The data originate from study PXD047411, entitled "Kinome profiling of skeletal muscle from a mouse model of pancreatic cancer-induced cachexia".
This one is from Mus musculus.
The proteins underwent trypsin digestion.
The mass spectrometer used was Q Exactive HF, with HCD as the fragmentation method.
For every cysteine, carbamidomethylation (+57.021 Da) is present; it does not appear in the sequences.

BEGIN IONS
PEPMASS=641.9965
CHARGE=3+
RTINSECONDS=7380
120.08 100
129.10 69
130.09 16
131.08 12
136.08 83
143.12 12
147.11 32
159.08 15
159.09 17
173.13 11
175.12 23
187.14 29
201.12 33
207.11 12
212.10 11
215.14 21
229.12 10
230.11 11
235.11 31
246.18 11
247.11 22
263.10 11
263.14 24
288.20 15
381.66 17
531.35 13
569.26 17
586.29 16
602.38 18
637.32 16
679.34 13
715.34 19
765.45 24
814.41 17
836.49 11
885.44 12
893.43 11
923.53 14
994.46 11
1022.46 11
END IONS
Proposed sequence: ASAMNVQGELSAYASVVVK [very high, 99%]
Monoisotopic mass: 1922.9772 Da
Bonds covered: 9 of 18
Protein: Myomesin-1 (Myom1, Q62234)
Residues: 333-351
Taxon: Mus musculus
Measured neutral mass: 1922.968 Da
Order taken from the database: A1-S2, M4-S11, S15-V16
Fragment assignments: 129.10 is y1-H2O, 130.09 is y1-NH3, 131.08 is a2, 136.08 is imm(Y), 147.11 is y1, 159.08 is b2, 173.13 is y3²⁺, 212.10 is b3-H2O, 230.11 is b3, 246.18 is y2, 531.35 is y5, 602.38 is y6, 765.45 is y7, 836.49 is y8